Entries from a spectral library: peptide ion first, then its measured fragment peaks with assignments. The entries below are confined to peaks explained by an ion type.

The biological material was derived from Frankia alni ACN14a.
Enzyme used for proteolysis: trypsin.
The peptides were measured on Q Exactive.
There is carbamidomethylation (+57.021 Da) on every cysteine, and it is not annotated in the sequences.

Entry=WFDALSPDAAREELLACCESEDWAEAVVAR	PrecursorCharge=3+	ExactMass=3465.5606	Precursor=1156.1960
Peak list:
246.16/153 y2+
300.15/86 int(DAL)
306.16/382 a2+
345.22/264 y3+
444.29/116 y4+
447.22/71 int(FDAL)
449.18/345 b3+
486.23/71 int(AREE)
492.22/76 a4+
515.33/274 y5+
520.22/170 b4+
605.31/122 a5+
633.30/131 b5+
644.37/171 y6+
715.41/320 y7+
720.33/64 b6+
901.49/632 y8+
1016.52/343 y9+
1145.56/205 y10+
1232.59/500 y11+
1268.08/367 y22++
1325.61/71 y23++
1343.63/57 y12-H2O+
1361.63/223 y12+
1365.62/100 y24-NH3++
1374.12/1000 y24++
1408.64/62 y25-H2O++
1409.13/126 y25-NH3++
1417.64/996 y25++
1474.18/380 y26++
1488.68/91 b13+
1509.70/227 y27++
1521.67/251 y13+
1558.71/96 y28-NH3++
1567.21/473 y28++
1601.77/109 b14+
1640.75/96 y29++
1681.70/243 y14+
1714.85/131 b15+
1752.74/231 y15+
1785.89/151 b16+
1865.83/64 y16+
END
ID confidence: firm, 99%

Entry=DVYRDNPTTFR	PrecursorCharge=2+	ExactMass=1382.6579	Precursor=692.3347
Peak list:
112.09/102 imm. R-NH3
120.08/209 imm. F
136.08/310 imm. Y
158.09/130 y1-NH3+
175.12/844 y1+
187.11/396 a2+
215.10/172 b2+
305.16/117 y2-NH3+
406.21/49 y3-NH3+
534.26/117 b4+
576.77/102 y9-NH3++
585.29/120 y9++
604.30/50 y5-NH3+
621.34/209 y5+
634.82/1000 y10++
649.29/317 b5+
683.33/183 parent-H2O++
683.83/340 parent-NH3++
735.38/493 y6+
763.33/183 b6+
850.41/197 y7+
989.48/51 y8-NH3+
1062.48/117 b9+
1152.54/163 y9-NH3+
1181.56/57 a10+
1209.55/110 b10+
END
ID confidence: firm, 99%